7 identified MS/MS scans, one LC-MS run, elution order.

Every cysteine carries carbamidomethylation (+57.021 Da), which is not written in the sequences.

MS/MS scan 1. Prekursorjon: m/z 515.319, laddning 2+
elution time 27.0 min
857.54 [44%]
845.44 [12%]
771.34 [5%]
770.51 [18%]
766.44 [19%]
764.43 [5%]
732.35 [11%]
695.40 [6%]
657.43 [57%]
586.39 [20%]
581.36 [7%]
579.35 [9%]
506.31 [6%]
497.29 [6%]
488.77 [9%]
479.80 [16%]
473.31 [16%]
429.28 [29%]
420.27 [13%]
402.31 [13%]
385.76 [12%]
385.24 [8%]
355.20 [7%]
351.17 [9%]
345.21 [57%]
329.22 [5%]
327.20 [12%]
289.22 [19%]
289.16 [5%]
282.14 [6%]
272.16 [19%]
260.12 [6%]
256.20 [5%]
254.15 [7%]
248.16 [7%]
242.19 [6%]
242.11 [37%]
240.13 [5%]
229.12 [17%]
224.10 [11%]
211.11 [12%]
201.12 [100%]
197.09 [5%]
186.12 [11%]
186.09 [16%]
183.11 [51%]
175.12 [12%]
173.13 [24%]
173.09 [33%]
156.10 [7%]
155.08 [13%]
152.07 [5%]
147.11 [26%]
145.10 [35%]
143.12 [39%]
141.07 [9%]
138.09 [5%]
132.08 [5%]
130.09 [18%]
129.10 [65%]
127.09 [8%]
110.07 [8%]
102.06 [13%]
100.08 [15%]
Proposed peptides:
1) ATSLALKPTK [0.99]
Monoisotopic mass: 1028.6230 Da | Stretches of unproven order: none
Annotation: {"y1-18": 129.10, "y1-17": 130.09, "a2": 145.10, "y1": 147.11, "b2-18": 155.08, "b2": 173.09, "internal-SL-28": 173.13, "internal-SL-18": 183.11, "internal-SL": 201.12, "b3-18": 242.11, "internal-LK": 242.19, "y2": 248.16, "internal-SLA-18": 254.15, "b3": 260.12, "internal-SLA": 272.16, "y3-18": 327.20, "y6^2": 329.22, "y3": 345.21, "b4-18": 355.20, "internal-SLAL": 385.24, "y7^2": 385.76, "y8-18^2": 420.27, "y8^2": 429.28, "y4": 473.31, "y9^2": 479.80, "precursor-18^2": 506.31, "y5": 586.39, "y6": 657.43, "y7": 770.51, "y8": 857.54}

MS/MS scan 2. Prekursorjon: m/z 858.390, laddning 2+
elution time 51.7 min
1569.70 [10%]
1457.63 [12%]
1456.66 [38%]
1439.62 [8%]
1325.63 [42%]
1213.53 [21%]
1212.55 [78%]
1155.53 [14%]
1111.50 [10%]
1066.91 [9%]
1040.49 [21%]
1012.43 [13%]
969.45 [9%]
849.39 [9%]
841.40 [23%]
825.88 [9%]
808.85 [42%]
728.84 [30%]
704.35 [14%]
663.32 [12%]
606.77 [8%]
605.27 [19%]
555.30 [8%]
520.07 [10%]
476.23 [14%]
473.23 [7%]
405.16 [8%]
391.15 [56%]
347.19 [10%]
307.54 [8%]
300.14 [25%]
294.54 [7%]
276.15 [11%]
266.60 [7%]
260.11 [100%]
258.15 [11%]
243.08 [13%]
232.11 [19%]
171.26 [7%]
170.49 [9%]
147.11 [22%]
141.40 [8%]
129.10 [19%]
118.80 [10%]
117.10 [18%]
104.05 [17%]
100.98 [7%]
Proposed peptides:
1) VCMLGDAQHVEEAEK [0.99]
Monoisotopic mass: 1714.7655 Da | Stretches of unproven order: none
Annotation: {"Imm-M": 104.05, "y1-18": 129.10, "y1": 147.11, "a2": 232.11, "y2-18": 258.15, "b2": 260.11, "y2": 276.15, "y3": 347.19, "b3": 391.15, "internal-CML": 405.16, "y4": 476.23, "y5": 605.27, "y11^2": 606.77, "y12^2": 663.32, "y6": 704.35, "y13^2": 728.84, "y14^2": 808.85, "y7": 841.40, "precursor-18^2": 849.39, "y8": 969.45, "b9": 1012.43, "y9": 1040.49, "b10": 1111.50, "y10": 1155.53, "y11": 1212.55, "y12": 1325.63, "y13-17": 1439.62, "y13": 1456.66, "b14": 1569.70}

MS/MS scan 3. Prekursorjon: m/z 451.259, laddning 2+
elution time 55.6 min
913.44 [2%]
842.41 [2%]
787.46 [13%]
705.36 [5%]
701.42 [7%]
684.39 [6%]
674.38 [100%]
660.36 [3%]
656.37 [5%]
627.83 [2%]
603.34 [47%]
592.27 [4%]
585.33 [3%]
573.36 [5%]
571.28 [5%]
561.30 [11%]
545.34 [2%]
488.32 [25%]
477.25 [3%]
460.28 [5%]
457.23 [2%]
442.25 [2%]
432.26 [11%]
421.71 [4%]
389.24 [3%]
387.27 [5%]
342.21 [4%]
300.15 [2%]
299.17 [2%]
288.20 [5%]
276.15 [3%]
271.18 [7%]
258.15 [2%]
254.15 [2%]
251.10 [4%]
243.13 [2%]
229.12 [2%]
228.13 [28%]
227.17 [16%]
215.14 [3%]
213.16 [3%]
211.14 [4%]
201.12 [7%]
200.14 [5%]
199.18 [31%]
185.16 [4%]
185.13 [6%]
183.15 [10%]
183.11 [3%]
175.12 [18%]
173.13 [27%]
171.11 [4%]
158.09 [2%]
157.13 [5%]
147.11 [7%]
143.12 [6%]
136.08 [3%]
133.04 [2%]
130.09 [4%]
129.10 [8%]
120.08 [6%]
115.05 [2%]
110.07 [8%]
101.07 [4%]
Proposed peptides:
1) GGLADTVLR [0.99]
Monoisotopic mass: 900.5029 Da | Stretches of unproven order: none
Annotation: {"b2": 115.05, "internal-GL-28": 143.12, "internal-LA-28": 157.13, "y1-17": 158.09, "internal-GL": 171.11, "internal-TV-28": 173.13, "y1": 175.12, "internal-TV-18": 183.11, "internal-LA": 185.13, "internal-VL-28": 185.16, "a3": 200.14, "internal-TV": 201.12, "internal-VL": 213.16, "b3": 228.13, "y2-17": 271.18, "y2": 288.20, "b4": 299.17, "internal-LAD": 300.15, "y3": 387.27, "precursor-18^2": 442.25, "y4": 488.32, "y5-18": 585.33, "y5": 603.34, "y6-18": 656.37, "y6": 674.38, "y7": 787.46}

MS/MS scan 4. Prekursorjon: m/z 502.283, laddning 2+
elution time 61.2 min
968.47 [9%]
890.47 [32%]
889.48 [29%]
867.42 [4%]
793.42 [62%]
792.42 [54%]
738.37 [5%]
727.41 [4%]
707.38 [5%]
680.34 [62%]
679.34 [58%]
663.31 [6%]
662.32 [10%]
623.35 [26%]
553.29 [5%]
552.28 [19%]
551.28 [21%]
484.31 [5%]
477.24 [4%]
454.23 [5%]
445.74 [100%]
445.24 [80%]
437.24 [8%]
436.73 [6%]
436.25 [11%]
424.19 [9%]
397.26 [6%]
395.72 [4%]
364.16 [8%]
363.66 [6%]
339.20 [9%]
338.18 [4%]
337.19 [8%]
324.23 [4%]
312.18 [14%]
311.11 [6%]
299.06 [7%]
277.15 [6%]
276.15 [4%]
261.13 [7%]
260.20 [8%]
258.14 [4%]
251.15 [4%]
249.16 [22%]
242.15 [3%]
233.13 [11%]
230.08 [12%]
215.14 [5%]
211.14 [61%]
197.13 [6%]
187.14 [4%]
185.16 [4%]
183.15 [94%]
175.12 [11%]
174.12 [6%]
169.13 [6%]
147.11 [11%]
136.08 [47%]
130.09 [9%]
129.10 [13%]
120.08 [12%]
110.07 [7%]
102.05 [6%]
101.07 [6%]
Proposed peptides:
1) LPLQDVYR [0.99]
Monoisotopic mass: 1002.5498 Da | Stretches of unproven order: D5-V6
Annotation: {"Imm-Q": 101.07, "Imm-Y": 136.08, "y1": 175.12, "a2": 183.15, "b2": 211.14, "internal-LQ": 242.15, "b3": 324.23, "y2": 338.18, "internal-PLQ": 339.20, "y7^2": 445.74, "internal-PLQD": 454.23, "y4": 552.28, "y5-17": 663.31, "y5": 680.34, "y6": 793.42, "y7": 890.47}
Probably mixed in: LYM[Oxidation]LTEDPEHLK (3+, m/z 502.25): y1 147.11, y2 260.20, b2 277.15, y3 397.26, b3 424.19, y5 623.35, y7 867.42, y8 968.47

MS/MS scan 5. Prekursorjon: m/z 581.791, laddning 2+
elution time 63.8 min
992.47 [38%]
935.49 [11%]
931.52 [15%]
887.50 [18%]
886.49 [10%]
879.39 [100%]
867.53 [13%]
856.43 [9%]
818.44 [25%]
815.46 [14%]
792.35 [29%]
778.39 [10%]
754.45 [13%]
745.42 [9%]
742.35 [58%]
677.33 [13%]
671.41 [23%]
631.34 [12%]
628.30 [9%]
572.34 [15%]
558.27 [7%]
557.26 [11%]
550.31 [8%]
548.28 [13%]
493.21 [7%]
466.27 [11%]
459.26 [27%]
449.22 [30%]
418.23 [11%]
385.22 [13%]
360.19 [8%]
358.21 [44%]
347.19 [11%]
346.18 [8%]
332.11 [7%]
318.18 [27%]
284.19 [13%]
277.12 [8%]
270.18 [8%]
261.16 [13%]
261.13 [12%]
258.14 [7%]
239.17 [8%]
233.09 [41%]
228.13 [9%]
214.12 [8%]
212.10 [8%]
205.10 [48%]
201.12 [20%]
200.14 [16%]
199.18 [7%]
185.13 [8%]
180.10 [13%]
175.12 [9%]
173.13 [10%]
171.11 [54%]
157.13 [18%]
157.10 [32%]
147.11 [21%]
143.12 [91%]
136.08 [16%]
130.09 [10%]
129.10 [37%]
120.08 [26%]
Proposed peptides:
1) GLLSDEVMGNK [0.99]
Monoisotopic mass: 1161.5700 Da | Stretches of unproven order: G1-L2
Annotation: {"y1-18": 129.10, "y1-17": 130.09, "a2": 143.12, "y1": 147.11, "b2": 171.11, "y2": 261.16, "b3": 284.19, "y3": 318.18, "internal-SDE": 332.11, "y4": 449.22, "y5": 548.28, "y6": 677.33, "y7": 792.35, "y8": 879.39, "y9": 992.47}
Probably mixed in: TMIM[Oxidation]VLTPNK (2+, m/z 582.31): b2 233.09, b3 346.18, y3 358.21, y4 459.26, b4 493.21, y5 572.34, y6 671.41, y7 818.44, y8 931.52

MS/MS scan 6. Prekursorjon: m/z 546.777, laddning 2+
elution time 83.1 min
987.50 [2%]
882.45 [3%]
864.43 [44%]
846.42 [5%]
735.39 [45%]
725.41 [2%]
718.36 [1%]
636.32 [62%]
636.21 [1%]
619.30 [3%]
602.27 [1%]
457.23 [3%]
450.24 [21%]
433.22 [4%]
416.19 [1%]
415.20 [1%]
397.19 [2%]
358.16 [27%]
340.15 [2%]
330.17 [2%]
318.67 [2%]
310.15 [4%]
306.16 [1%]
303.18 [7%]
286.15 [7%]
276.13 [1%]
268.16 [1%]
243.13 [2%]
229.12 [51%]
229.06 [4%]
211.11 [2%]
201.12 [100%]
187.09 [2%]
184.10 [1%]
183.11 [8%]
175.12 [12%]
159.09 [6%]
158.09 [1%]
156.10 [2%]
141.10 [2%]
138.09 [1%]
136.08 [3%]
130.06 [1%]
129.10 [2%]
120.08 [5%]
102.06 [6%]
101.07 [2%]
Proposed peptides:
1) DLEVWFQR [0.99]
Monoisotopic mass: 1091.5400 Da | Stretches of unproven order: D1-L2
Annotation: {"Imm-Q": 101.07, "Imm-E": 102.06, "Imm-F": 120.08, "y1-17": 158.09, "Imm-W": 159.09, "y1": 175.12, "a2": 201.12, "b2-18": 211.11, "b2": 229.12, "internal-LE": 243.13, "internal-FQ": 276.13, "y2-17": 286.15, "y2": 303.18, "y4-17^2": 310.15, "y4^2": 318.67, "a3": 330.17, "b3-18": 340.15, "b3": 358.16, "y3-17": 433.22, "y3": 450.24, "b4": 457.23, "y4-17": 619.30, "y4": 636.32, "y5-17": 718.36, "y5": 735.39, "y6-18": 846.42, "y6": 864.43}

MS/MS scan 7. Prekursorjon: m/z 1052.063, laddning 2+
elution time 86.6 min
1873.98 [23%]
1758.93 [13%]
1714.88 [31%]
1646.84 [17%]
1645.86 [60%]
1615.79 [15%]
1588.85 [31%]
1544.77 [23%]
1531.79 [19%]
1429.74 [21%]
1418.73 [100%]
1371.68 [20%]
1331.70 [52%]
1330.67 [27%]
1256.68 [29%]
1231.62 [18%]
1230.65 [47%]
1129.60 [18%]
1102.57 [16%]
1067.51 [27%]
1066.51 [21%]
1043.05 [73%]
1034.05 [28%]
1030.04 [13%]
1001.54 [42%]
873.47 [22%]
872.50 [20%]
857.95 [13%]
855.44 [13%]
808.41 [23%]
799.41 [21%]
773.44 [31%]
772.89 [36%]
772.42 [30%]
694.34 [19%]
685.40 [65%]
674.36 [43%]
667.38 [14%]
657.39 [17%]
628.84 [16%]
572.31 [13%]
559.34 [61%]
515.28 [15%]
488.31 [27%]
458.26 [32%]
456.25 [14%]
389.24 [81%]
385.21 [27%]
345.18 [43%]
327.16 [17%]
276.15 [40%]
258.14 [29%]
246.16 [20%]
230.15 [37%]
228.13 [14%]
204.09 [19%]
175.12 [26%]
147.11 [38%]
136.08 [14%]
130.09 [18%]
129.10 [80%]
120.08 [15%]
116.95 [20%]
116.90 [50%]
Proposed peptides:
1) TKDLGGLSTTQEVVDAVLEK [0.99]
Monoisotopic mass: 2102.1107 Da | Stretches of unproven order: T1-K2
Annotation: {"y1-18": 129.10, "y1-17": 130.09, "y1": 147.11, "internal-LGG": 228.13, "b2": 230.15, "y2-18": 258.14, "y2": 276.15, "b3-18": 327.16, "b3": 345.18, "internal-VVDA": 385.21, "y3": 389.24, "b4": 458.26, "y4": 488.31, "b5": 515.28, "y5": 559.34, "b6": 572.31, "b7-18": 667.38, "y6": 674.36, "b8": 772.42, "b15^2": 772.89, "y7": 773.44, "b16-18^2": 799.41, "b16^2": 808.41, "b9-18": 855.44, "b17^2": 857.95, "y8": 872.50, "b9": 873.47, "y9": 1001.54, "precursor-18^2": 1043.05, "b11": 1102.57, "y10": 1129.60, "y11": 1230.65, "b12": 1231.62, "b13": 1330.67, "y12": 1331.70, "y13": 1418.73, "b14": 1429.74, "y14": 1531.79, "b15": 1544.77, "y15": 1588.85, "b16": 1615.79, "y16": 1645.86, "b17": 1714.88, "y17": 1758.93, "y18": 1873.98}

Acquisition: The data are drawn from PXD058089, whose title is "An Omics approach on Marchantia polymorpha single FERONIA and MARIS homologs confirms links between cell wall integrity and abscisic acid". The sample was sourced from Marchantia polymorpha. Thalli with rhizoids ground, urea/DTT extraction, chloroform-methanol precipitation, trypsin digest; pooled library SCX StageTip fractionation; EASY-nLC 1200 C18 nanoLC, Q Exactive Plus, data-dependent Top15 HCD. Sample details: run type: fraction series; material: thallus with rhizoids; pooled conditions: Tak-1, Tak-2, Mpfer-1, Mpmri-1; extract: strong cation exchange fractionation; fraction: SCX fraction 7. The peptides come from proteins digested with trypsin. Fragmentation: HCD; instrument: Q Exactive Plus.